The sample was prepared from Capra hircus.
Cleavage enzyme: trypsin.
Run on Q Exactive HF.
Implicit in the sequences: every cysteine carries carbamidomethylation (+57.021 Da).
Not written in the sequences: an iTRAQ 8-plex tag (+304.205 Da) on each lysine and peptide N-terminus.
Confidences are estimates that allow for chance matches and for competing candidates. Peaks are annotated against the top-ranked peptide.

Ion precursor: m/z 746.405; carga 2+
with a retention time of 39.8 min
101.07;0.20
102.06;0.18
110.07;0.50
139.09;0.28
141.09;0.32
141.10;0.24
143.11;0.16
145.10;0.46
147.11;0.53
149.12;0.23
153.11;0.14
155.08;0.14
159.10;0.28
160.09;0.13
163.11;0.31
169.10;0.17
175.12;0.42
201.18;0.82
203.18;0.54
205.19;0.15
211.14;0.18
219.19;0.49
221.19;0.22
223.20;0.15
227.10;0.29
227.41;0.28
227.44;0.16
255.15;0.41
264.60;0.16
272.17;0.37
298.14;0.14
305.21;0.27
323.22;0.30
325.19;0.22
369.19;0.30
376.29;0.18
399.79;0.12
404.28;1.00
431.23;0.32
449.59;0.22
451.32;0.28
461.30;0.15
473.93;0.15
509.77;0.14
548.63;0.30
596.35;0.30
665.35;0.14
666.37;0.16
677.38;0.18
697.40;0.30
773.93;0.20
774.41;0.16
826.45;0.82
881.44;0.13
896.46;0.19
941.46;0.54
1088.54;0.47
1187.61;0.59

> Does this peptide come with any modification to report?
Yes (deamidation on N3).

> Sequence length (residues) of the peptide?
10 amino acid residues.

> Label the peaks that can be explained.
102.06 imm E, 175.12 y1, 255.15 y2-NH3, 272.17 y2, 325.19 int(PIN), 369.19 y3-NH3, 376.29 a1, 404.28 b1, 596.35 y5, 666.37 b3, 697.40 y6, 826.45 y7, 896.46 b5, 941.46 y8, 1088.54 y9

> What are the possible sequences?
VFN[Deamidated]ETPINPR 99%

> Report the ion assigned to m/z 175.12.
The ion y1 gives the peak at m/z 175.12; it corresponds to the last residue (R), charge 1+.